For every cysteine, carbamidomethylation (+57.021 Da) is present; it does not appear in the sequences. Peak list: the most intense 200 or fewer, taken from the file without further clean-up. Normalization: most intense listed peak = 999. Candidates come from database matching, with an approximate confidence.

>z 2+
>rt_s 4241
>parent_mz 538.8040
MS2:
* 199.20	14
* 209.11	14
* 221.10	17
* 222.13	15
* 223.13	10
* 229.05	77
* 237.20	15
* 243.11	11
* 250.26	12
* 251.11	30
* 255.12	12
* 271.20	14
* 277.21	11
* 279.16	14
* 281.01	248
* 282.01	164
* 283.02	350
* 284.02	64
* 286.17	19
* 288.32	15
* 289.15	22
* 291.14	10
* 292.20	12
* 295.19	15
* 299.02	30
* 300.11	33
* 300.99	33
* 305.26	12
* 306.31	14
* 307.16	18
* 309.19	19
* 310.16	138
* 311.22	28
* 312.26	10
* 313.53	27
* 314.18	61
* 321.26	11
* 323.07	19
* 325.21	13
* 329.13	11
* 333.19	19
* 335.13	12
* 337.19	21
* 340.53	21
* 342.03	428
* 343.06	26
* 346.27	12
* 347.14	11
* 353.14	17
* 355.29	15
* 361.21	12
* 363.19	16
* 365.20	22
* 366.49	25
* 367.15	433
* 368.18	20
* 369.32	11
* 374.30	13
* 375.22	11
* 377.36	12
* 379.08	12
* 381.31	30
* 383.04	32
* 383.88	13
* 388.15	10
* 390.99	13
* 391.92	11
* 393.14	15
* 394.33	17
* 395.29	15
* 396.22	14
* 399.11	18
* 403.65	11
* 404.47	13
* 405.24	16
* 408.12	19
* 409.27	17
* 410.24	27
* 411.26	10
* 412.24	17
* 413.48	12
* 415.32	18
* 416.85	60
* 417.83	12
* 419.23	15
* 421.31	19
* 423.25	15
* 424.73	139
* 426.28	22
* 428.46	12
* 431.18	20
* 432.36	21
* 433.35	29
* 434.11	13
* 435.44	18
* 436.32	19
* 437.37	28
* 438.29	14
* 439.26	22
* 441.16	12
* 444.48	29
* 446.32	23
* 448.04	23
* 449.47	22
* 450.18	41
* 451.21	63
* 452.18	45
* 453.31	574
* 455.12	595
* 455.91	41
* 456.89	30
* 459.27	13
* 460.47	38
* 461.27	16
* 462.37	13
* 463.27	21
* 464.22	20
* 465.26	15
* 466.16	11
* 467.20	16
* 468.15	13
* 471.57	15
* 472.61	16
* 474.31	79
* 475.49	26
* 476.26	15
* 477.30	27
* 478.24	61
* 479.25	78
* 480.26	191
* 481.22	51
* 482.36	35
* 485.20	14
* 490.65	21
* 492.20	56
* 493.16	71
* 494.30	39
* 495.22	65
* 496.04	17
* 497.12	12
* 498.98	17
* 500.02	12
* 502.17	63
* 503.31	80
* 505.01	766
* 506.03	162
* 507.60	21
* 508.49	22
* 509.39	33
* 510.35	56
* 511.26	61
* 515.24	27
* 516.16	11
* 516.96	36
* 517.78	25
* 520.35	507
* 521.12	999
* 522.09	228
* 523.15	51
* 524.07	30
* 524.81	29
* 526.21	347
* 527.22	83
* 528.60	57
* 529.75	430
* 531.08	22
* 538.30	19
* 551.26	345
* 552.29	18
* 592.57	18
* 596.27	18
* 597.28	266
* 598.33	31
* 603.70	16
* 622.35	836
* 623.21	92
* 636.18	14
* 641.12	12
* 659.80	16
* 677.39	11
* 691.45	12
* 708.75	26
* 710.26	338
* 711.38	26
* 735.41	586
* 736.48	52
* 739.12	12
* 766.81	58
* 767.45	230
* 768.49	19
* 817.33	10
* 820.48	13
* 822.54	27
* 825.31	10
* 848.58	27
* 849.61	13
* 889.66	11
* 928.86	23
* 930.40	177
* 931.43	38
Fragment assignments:
* 310.16 = y2
* 367.15 = y3
* 480.26 = y4
* 551.26 = y5
* 622.35 = y6
* 735.41 = y7
* 424.73 = y8++
* 229.05 = b2
* 342.03 = b3
* 455.12 = b4
* 526.21 = b5
* 597.28 = b6
* 710.26 = b7
* 767.45 = b8
* 930.40 = b9
* 314.18 = a3
* 529.75 = parent-H2O++
* 481.22 = y4 13C
* 527.22 = b5 13C
* 552.29 = y5 13C
* 598.33 = b6 13C
* 623.21 = y6 13C
* 711.38 = b7 13C
* 736.48 = y7 13C
* 768.49 = b8 13C
* 931.43 = b9 13C
Leading candidate: [Formyl]-EALLAALGYK (0.85)
Modifications: formylation on the N-terminus
Formula: C50H81N11O15
Error: +1.9 ppm
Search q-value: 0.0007
Neutral mass: 1075.593 Da
Residues the ladder does not order: E1-A2

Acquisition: Species: Homo sapiens. Sample details: strain: JVM-3; material: cells; treatment: Siglec-7(R124A)-Fc binding-deficient control bait; extract: streptavidin pull-down of proximity-biotinylated proteins. Enzymatic digestion was performed using trypsin. Peptides were fragmented with CID and the spectra were recorded on LTQ Orbitrap Elite. Fragment masses are of low resolution, good to about 0.5 m/z.